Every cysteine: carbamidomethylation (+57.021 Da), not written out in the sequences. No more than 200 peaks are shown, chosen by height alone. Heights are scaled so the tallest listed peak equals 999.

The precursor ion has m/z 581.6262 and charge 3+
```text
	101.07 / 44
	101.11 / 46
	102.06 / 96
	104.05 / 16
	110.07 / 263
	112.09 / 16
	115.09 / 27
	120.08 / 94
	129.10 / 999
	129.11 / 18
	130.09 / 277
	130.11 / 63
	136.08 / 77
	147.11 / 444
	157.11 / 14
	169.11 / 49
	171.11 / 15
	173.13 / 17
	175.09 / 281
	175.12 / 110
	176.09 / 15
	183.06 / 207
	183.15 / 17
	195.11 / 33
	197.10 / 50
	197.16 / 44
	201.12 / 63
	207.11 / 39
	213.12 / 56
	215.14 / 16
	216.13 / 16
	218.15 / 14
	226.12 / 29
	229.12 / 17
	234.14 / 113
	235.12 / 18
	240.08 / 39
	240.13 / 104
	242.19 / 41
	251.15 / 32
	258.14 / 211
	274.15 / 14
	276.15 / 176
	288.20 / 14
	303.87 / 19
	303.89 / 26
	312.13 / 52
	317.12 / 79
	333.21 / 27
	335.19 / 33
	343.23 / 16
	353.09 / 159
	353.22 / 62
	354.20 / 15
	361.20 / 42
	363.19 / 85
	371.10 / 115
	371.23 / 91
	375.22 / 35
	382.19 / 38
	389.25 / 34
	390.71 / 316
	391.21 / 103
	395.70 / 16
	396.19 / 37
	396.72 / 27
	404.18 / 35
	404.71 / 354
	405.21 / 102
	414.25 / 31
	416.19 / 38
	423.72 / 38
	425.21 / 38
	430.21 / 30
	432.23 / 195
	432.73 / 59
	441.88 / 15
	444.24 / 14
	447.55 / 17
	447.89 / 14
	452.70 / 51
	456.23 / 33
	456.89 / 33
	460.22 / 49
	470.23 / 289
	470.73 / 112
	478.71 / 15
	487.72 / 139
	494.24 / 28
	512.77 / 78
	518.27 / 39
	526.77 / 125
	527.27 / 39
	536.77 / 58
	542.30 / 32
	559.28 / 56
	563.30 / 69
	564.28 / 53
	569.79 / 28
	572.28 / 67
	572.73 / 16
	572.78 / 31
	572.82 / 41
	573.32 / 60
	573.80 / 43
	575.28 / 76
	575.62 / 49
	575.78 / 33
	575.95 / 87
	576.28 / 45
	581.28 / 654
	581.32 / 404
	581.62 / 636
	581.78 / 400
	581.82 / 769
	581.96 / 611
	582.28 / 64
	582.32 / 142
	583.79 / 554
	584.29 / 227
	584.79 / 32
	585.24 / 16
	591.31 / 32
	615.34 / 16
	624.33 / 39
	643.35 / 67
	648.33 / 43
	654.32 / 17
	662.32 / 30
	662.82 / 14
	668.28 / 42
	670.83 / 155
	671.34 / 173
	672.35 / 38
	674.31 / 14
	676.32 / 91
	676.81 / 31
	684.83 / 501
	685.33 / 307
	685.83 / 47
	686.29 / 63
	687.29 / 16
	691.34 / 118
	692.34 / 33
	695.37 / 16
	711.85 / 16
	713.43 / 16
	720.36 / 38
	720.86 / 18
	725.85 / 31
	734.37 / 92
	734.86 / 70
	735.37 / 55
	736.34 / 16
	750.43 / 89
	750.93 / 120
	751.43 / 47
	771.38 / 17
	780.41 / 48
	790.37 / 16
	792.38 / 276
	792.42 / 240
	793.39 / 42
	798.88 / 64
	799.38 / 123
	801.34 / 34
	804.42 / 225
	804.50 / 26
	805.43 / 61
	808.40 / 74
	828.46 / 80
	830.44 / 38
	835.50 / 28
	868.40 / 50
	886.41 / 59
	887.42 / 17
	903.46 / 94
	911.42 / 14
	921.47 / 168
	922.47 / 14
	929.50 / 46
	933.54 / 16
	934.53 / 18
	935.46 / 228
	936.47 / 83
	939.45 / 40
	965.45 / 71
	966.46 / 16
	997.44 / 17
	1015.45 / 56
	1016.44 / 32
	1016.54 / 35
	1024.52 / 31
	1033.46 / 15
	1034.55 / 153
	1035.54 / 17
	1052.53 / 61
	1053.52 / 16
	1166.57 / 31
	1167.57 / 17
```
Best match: RKEQEHMINW(+15.99)VEK, 90%
Modified residues: oxidation on W10 | Precursor error: -0.1 ppm | Protein: ATP synthase peripheral stalk subunit b, mitochondrial (ATP5PB, P24539) | Position in protein: 209-221 | Organism: Homo sapiens | Precursor neutral mass: 1741.857 Da
Peak identities:
147.11  y1
276.15  y2
375.22  y3
691.34  y5
804.42  y6
935.46  y7
536.77  y8²⁺
414.25  b3
542.30  b4
671.34  b5
808.40  b6
404.71  b6²⁺
939.45  b7
470.23  b7²⁺
1052.53  b8
526.77  b8²⁺
1166.57  b9
583.79  b9²⁺
684.83  b10²⁺
734.37  b11²⁺
798.88  b12²⁺
129.10  y1-H2O
130.09  y1-NH3
258.14  y2-H2O
559.28  y4-H2O
674.31  y5-NH3
654.32  b5-NH3
395.70  b6-H2O²⁺
396.19  b6-NH3²⁺
575.28  b9-NH3²⁺
676.32  b10-NH3²⁺
725.85  b11-NH3²⁺
790.37  b12-NH3²⁺
643.35  a5
780.41  a6
575.62  p-H2O³⁺
575.95  p-NH3³⁺
581.62  p³⁺
201.12  internal VE-CO
229.12  internal VE
317.12  internal NW(+15.99)
416.19  internal NW(+15.99)V
430.21  internal INW(+15.99)
101.07  immonium Q
101.11  immonium K
102.06  immonium E
104.05  immonium M
110.07  immonium H
112.09  immonium R-NH3
130.11  y1-H2O 13C
405.21  b6²⁺ 13C
470.73  b7²⁺ 13C
527.27  b8²⁺ 13C
575.78  b9-NH3²⁺ 13C
576.28  p-NH3³⁺ 13C
581.96  p³⁺ 13C
584.29  b9²⁺ 13C
584.79  b9²⁺ 13C2
676.81  b10-NH3²⁺ 13C
685.33  b10²⁺ 13C
685.83  b10²⁺ 13C2
692.34  y5 13C
734.86  b11²⁺ 13C
735.37  b11²⁺ 13C2
805.43  y6 13C
936.47  y7 13C
1167.57  b9 13C

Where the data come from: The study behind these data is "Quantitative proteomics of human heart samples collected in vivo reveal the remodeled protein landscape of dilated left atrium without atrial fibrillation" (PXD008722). Source species: Homo sapiens. Recorded for this sample: material: right atrium biopsy; clinical group: mitral valve regurgitation; fraction: 3. Digestion enzyme: trypsin. Run on Q Exactive, fragmented with HCD.